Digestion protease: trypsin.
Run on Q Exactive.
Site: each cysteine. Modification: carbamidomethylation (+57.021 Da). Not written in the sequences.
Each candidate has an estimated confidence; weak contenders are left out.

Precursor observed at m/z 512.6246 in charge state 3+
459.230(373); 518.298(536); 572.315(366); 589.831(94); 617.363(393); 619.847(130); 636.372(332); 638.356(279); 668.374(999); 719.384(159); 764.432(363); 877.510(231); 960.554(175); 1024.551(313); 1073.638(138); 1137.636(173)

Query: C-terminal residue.
Lysine, written K.

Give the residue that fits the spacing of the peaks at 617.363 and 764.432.
With a residue mass of 147.068, phenylalanine (F) matches the gap of 147.069.

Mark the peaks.
518.298 is y5, 617.363 is y6 +V, 764.432 is y7 +F, 877.510 is y8 +I, 1024.551 is y9 +M[+15.9949], 1137.636 is y10 +I, 619.847 is y11^2 +T, 668.374 is y12^2 +P, 960.554 is y9-CH4SO, 1073.638 is y10-CH4SO, 636.372 is y12-CH4SO^2, 459.230 is internal-PTIM[+15.9949], 572.315 is internal-PTIM[+15.9949]I, 719.384 is internal-PTIM[+15.9949]IF

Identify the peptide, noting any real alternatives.
SIPTIM[+15.9949]IFVGGEKK
Match probability: 99%

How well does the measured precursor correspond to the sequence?
Theory gives m/z 512.6216; the error is then +5.9 ppm.

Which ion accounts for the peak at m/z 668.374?
m/z 668.374, ion y12^2, the last 12 residues (PTIMIFVGGEKK), charge 2+.

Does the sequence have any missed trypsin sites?
Total missed: 1 (after K13).

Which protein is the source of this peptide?
Thioredoxin M2, chloroplastic (TRXM2, Q9SEU8), residues 152 to 165 (other genes whose proteins hold it: 4).